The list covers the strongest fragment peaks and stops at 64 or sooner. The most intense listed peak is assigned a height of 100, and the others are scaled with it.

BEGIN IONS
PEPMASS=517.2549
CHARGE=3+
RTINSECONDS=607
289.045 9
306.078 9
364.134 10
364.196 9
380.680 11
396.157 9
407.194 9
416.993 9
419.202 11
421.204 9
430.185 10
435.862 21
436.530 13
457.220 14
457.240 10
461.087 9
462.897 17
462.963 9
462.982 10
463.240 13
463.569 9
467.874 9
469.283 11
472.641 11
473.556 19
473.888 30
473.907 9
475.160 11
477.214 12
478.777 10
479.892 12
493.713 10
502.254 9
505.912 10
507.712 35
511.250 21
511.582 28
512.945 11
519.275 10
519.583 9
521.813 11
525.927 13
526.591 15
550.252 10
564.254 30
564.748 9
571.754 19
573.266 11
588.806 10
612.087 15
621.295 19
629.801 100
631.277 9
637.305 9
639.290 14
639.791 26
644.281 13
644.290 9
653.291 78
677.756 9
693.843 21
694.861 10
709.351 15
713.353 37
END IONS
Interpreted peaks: 407.194 [b(3)], 419.202 [b(7)²⁺], 421.204 [y(7)²⁺], 469.283 [y(4)], 511.250 [precursor-H2O³⁺], 511.582 [precursor-NH3³⁺], 621.295 [y(11)-NH3²⁺], 629.801 [y(11)²⁺], 644.281 [b(11)-H2O²⁺], 653.291 [b(11)²⁺], 693.843 [y(12)²⁺], 709.351 [b(6)], 713.353 [y(6)]
Assignment: YKDSSKQDESHLL
Chance of being right: 0.99
PTMs: none
Chemical formula: C66H104N18O25
Calculated mass: 1548.7420 Da
Mass error: +0.6 ppm
Share of listed intensity explained: 37%
Bond coverage: 7 of 12
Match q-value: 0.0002
Protein's organism: Mus musculus

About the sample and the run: Taxonomy: Mus musculus. The sample: material: cerebellum; extract: endogenous peptide extract. These peptides were analyzed without prior protease digestion. The instrument in this experiment was timsTOF HT.